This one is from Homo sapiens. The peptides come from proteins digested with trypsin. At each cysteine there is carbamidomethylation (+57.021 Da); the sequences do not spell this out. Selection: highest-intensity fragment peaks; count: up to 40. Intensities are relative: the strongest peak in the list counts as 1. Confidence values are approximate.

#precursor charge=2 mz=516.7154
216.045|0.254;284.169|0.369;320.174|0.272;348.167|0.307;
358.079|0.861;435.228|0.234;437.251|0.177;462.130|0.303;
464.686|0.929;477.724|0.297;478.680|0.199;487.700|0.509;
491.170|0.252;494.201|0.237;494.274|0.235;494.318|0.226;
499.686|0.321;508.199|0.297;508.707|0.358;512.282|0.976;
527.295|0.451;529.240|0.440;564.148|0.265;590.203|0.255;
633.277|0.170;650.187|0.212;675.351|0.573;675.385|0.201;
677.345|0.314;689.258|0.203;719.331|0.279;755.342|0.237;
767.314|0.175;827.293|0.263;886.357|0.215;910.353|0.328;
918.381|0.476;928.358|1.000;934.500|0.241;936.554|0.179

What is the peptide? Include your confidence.
NY(ph)YEVHK
Conf.: confident

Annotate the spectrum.
512.282: y4, 358.079: b2, 675.351: y5, 918.381: y6, 529.240: int(YEVH), 284.169: y2, 508.199: parent-NH3²⁺, 494.274: y4-H2O, 650.187: b4

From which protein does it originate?
Protein regulator of cytokinesis 1 (PRC1, O43663), residues 343 to 349.

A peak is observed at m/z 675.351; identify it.
m/z 675.351 corresponds to y5, i.e. the last 5 residues (YEVHK), charge 1+.

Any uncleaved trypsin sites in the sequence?
The peptide contains none.

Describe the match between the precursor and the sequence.
Calculated m/z 516.7130 implies an error of +4.7 ppm.